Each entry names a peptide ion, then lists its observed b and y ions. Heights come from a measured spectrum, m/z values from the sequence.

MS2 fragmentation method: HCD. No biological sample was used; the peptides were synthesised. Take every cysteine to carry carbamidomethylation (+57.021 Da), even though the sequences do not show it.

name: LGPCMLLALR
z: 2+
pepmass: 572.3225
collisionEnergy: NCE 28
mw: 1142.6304
mz: [171.113, 175.119, 268.166, 288.203, 359.240, 428.196, 438.743, 472.324, 487.270, 515.780, 559.237, 585.408, 672.321, 716.449, 785.405, 856.442, 876.479, 969.526, 973.532, 1030.554]
intensity: [22, 28, 6, 23, 65, 15, 17, 89, 1000, 225, 33, 109, 24, 121, 9, 9, 78, 4, 46, 45]
label: ["b2", "y1", "b3", "y2", "y3", "b4", "y7^2+", "y4", "y8^2+", "y9^2+", "b5", "y5", "b6", "y6", "b7", "b8", "y7", "b9", "y8", "y9"]

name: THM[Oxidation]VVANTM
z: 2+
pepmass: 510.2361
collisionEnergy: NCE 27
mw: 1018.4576
mz: [150.058, 239.114, 251.106, 292.647, 328.165, 365.149, 385.187, 386.149, 435.711, 485.218, 535.254, 584.286, 655.323, 769.366, 870.414]
intensity: [724, 521, 839, 70, 50, 45, 81, 264, 491, 553, 91, 1000, 814, 959, 386]
label: ["y1", "b2", "y2", "b5^2+", "b6^2+", "y3", "b7^2+", "b3", "b8^2+", "b4", "y5", "b5", "b6", "b7", "b8"]

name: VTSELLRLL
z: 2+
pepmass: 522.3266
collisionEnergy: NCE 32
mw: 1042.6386
mz: [132.102, 201.123, 245.186, 401.287, 514.371, 627.455, 756.498, 799.467, 843.530, 944.578]
intensity: [292, 160, 81, 104, 232, 449, 215, 40, 1000, 400]
label: ["y1", "b2", "y2", "y3", "y4", "y5", "y6", "b7", "y7", "y8"]

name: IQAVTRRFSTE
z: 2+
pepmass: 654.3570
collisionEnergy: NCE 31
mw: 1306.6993
mz: [148.060, 242.150, 249.108, 313.187, 336.140, 412.255, 413.256, 486.791, 498.267, 530.307, 533.786, 580.830, 597.815, 669.404, 1066.564]
intensity: [258, 1000, 241, 619, 59, 82, 420, 125, 86, 103, 260, 559, 399, 140, 88]
label: ["y1", "b2", "y2", "b3", "y3", "b4", "b7^2+", "b8^2+", "y8^2+", "b9^2+", "y9^2+", "b10^2+", "y10^2+", "b6", "y9"]

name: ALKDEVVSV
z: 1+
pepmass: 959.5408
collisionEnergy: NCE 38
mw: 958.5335
mz: [185.128, 205.118, 313.223, 428.250, 557.293, 656.361, 755.430, 775.420]
intensity: [245, 78, 176, 1000, 859, 460, 67, 25]
label: ["b2", "y2", "b3", "b4", "b5", "b6", "b7", "y7"]

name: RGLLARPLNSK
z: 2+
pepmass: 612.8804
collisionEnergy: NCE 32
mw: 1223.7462
mz: [147.113, 234.145, 348.188, 496.312, 511.335, 539.828, 558.325, 667.436, 898.547, 1068.652]
intensity: [1000, 323, 289, 471, 245, 877, 948, 280, 334, 851]
label: ["y1", "y2", "y3", "b9^2+", "b5", "b10^2+", "y5", "b6", "y8", "y10"]

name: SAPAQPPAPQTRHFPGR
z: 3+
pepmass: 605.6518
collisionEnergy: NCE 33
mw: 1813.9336
mz: [159.076, 175.119, 256.129, 327.166, 329.193, 455.225, 476.262, 548.294, 583.812, 613.320, 632.339, 680.865, 744.895, 780.413, 820.918, 828.940]
intensity: [16, 35, 21, 18, 18, 9, 19, 54, 31, 20, 210, 1000, 70, 90, 10, 80]
label: ["b2", "y1", "b3", "b4", "y3", "b5", "y4", "y9^2+", "y10^2+", "y5", "y11^2+", "y12^2+", "y13^2+", "y14^2+", "b16^2+", "y15^2+"]